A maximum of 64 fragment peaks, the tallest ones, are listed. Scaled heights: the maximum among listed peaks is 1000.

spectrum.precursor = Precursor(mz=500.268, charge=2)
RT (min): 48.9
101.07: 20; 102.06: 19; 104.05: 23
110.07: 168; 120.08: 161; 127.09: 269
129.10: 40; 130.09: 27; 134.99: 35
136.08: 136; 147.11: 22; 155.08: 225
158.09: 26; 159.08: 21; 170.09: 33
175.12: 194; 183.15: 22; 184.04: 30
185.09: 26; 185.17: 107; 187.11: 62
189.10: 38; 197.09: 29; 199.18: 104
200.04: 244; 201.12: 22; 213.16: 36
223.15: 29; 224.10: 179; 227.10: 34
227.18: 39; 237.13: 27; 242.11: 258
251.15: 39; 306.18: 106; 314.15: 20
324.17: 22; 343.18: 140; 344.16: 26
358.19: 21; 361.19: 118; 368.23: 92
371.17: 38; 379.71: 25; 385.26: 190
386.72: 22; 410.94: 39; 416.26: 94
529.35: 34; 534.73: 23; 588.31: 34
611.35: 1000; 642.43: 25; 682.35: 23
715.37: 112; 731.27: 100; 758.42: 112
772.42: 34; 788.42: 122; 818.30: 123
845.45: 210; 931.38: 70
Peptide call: GPSFPEPLR (99%)
Mods: none; Calculated mass: 998.5185 Da; Bonds covered: 5 of 8; Measured neutral mass: 998.521 Da
Ions assigned: 102.06 is immonium E, 120.08 is immonium F, 127.09 is a2, 155.08 is b2, 158.09 is y1-17, 175.12 is y1, 185.09 is internal-PS, 224.10 is b3-18, 227.10 is internal-PE, 242.11 is b3, 306.18 is y5^2, 368.23 is y3-17, 371.17 is b4-18, 379.71 is y6^2, 385.26 is y3, 611.35 is y5, 758.42 is y6, 845.45 is y7

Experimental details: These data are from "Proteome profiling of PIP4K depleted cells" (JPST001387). Sample species: Homo sapiens. Sample details: strain: U2OS; material: cells. The proteins underwent trypsin digestion. Acquired on Q Exactive.